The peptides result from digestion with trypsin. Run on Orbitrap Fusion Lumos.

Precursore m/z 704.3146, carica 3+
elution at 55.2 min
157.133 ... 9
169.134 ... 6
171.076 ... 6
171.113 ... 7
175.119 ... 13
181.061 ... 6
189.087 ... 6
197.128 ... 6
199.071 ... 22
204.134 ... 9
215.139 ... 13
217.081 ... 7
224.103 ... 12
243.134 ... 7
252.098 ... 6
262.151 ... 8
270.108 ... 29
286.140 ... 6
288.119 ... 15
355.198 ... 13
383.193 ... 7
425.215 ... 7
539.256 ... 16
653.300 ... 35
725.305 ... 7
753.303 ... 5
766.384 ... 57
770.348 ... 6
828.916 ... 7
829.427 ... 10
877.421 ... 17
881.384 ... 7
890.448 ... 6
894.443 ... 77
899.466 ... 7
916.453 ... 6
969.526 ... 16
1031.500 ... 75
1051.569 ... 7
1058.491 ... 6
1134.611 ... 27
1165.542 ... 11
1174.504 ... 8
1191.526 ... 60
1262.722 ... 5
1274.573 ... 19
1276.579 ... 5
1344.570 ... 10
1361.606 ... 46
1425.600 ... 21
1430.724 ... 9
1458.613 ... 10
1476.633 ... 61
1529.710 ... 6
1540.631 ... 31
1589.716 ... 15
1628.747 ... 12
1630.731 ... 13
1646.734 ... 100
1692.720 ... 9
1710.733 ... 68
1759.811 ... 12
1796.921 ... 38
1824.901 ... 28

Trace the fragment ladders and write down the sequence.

Neutral precursor mass: 2109.922 Da, from m/z 704.3146 at charge 3+.

y-ion series, C-terminus onward, starting at 19.018 (water plus a proton):
y1 175.119: +156.101 = R
y2 262.151: +87.032 = S
y3 425.215: +163.064 = Y
y4 539.256: +114.041 = N
y5 653.300: +114.044 = N
y6 766.384: +113.084 = L/I
y7 894.443: +128.059 = Q
y8 1031.500: +137.057 = H
y9 1191.526: +160.026 = C(+57.02)
y11 1425.600: +234.074 = maybe M(+15.99) + S; order not shown
y12 1540.631: +115.031 = D
y14 1710.733: +170.102 = maybe A + V, or G + L/I; order not shown
MH+ minus the last y ion: 400.20 = a gap, left open

From a start of one proton (1.007), the b ions read from the N-terminal end:
b2 217.081: +216.074 = maybe D + T, or E + S; order not shown
b3 288.119: +71.038 = A

b 288.119 plus y 1710.733 differs from the neutral mass plus two protons by 113.08 = L/I

Sequence with mass gaps: <gap 216.074>AL<gap 170.102>D<gap 234.074>C[+57.0215]HQLNNYSR. L is written for L/I.

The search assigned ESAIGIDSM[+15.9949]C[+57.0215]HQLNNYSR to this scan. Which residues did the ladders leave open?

216.074: ES, 216.075 by calculation
170.102: GI, 170.106 by calculation
234.074: SM[+15.9949], 234.067 by calculation
Its calculated mass is 2109.921 Da, and the precursor gives 2109.922.

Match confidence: very high
Explained peaks: 171.113 internal IG; 175.119 y1+; 189.087 a2+; 199.071 b2-H2O+; 217.081 b2+; 262.151 y2+; 270.108 b3-H2O+; 286.140 internal GID; 288.119 b3+; 383.193 b4-H2O+; 425.215 y3+; 539.256 y4+; 653.300 y5+; 766.384 y6+; 877.421 y7-NH3+; 894.443 y7+; 1031.500 y8+; 1174.504 y9-NH3+; 1191.526 y9+; 1274.573 y10-CH4SO+; 1361.606 y11-CH4SO+; 1425.600 y11+; 1476.633 y12-CH4SO+; 1540.631 y12+; 1589.716 y13-CH4SO+; 1646.734 y14-CH4SO+; 1692.720 y14-H2O+; 1710.733 y14+; 1759.811 y15-CH4SO+